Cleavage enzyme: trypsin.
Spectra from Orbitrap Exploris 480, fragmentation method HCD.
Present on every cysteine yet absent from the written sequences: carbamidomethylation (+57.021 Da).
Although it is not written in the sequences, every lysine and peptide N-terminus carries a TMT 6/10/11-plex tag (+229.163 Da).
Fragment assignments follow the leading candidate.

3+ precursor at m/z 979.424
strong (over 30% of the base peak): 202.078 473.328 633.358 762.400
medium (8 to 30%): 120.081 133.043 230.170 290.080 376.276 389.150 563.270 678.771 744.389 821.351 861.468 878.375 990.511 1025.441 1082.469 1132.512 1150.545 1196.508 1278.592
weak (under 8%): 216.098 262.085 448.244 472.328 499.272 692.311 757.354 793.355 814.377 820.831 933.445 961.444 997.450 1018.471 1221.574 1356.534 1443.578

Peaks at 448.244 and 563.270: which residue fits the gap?
Gap: 115.026 | Match: aspartate (D) | Residue mass: 115.027

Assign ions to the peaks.
  376.276 y1+
  473.328 y2+
  633.358 y3+
  762.400 y4+
  861.468 y5+
  990.511 y6+
  1150.545 y7+
  1221.574 y8+
  1278.592 y9+
  448.244 b2+
  563.270 b3+
  692.311 b4+
  821.351 b5+
  878.375 b6+
  1025.441 b7+
  1082.469 b8+
  1196.508 b9+
  1356.534 b10+
  1443.578 b11+
  744.389 y4-H2O+
  499.272 b3-CH4SO+
  757.354 b5-CH4SO+
  814.377 b6-CH4SO+
  961.444 b7-CH4SO+
  1018.471 b8-CH4SO+
  1132.512 b9-CH4SO+
  793.355 a5+
  997.450 a7+
  216.098 int NT
  262.085 int CE-CO
  290.080 int CE
  389.150 int CEV
  120.081 imm. F
  133.043 imm. C(cam)
  230.170 tag ion

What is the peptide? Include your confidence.
AM(+15.99)DEEGFGNCSNTGACEVECPK, 99%

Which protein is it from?
Succinate dehydrogenase/fumarate reductase iron-sulfur subunit (EU348_02090, A0A411DIA9, Chryseobacterium indologenes), residues 212 to 233 (not unique: other genes encoding it, 1).

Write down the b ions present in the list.
b2, b3, b4, b5, b6, b7, b8, b9, b10 and b11.

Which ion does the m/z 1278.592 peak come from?
It is y9+ at m/z 1278.592: the last 9 residues (GACEVECPK), charge 1+.